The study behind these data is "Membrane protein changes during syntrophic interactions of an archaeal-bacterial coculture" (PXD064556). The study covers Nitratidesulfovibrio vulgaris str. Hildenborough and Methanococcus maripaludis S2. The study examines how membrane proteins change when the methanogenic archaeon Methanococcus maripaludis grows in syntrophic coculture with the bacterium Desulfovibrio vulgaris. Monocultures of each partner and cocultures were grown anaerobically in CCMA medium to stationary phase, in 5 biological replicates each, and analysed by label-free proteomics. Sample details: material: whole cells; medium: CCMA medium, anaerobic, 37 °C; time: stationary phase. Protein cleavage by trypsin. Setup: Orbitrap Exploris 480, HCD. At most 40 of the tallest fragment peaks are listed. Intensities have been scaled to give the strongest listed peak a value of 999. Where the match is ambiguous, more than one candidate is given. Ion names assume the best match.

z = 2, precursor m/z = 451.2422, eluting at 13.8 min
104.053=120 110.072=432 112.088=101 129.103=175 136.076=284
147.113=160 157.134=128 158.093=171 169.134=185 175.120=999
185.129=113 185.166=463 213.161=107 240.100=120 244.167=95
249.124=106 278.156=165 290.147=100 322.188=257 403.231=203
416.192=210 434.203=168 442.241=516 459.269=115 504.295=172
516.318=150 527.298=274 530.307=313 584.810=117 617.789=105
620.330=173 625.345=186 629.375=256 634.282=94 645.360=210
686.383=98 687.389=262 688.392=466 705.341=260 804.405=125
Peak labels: y1 at 175.120, y2 at 290.147, y3 at 403.231, y4 at 516.318, y5 at 645.360, y1-NH3 at 158.093, b2-NH3 at 240.100, precursor-H2O 2+ at 442.241, R-NH3 immonium at 112.088
Candidate: QQELLDR (prob. 99%)
Modified residues: none; Chemical formula: C37H64N12O14; Calculated monoisotopic mass: 900.4665 Da; Share of listed intensity explained: 29%; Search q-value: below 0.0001; Protein's organism: Methanococcus maripaludis; Residues the ladder does not order: none